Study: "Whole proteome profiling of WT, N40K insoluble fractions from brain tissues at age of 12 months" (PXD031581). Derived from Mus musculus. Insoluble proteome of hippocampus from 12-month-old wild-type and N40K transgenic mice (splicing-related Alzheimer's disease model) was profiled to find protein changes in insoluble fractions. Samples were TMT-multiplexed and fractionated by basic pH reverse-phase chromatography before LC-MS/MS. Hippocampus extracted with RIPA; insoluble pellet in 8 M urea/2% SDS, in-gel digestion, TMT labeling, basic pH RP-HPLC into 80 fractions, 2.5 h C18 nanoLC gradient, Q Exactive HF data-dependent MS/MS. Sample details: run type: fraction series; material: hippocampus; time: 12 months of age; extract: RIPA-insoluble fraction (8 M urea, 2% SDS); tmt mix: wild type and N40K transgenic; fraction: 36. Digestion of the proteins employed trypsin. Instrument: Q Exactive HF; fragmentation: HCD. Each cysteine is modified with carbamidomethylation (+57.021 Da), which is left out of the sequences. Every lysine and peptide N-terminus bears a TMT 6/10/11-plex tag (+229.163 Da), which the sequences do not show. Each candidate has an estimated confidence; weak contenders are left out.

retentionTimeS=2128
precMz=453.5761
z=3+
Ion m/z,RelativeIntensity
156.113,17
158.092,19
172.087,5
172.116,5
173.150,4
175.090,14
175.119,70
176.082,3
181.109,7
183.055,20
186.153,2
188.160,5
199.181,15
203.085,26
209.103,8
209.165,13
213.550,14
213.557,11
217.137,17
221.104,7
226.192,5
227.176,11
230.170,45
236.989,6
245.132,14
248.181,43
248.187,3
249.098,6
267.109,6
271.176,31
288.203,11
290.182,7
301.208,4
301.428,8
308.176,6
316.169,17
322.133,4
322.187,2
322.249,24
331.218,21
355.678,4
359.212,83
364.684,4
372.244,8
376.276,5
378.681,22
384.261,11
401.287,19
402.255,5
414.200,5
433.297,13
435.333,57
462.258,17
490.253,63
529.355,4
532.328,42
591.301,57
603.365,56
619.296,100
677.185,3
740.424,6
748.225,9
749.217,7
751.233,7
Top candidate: EMEHAMLIR
Match confidence: 0.99
Could also be: nothing close
Formula: C55[13C]4H100N15[15N]O16S2
Calculated mass: 1357.7049 Da
Explained intensity: 70%
Backbone bonds with an ion: 8 of 8
Source protein: Serine/threonine-protein kinase TAO3 (Taok3, Q8BYC6)
Precursor neutral mass: 1357.706 Da
Order not shown by the fragments: none
Explained peaks:
175.119 y1
288.203 y2
401.287 y3
532.328 y4
603.365 y5
740.424 y6
359.212 b1
490.253 b2
619.296 b3
378.681 b4++
414.200 b5++
158.092 y1-NH3
271.176 y2-NH3
384.261 y3-NH3
331.218 a1
462.258 a2
591.301 a3
175.090 int AM-CO
181.109 int HA-CO
199.181 int LI-CO
203.085 int AM
209.103 int HA
217.137 int ML-CO
227.176 int LI
245.132 int ML
249.098 int EH-H2O
267.109 int EH
316.169 int AML
230.170 cleaved tag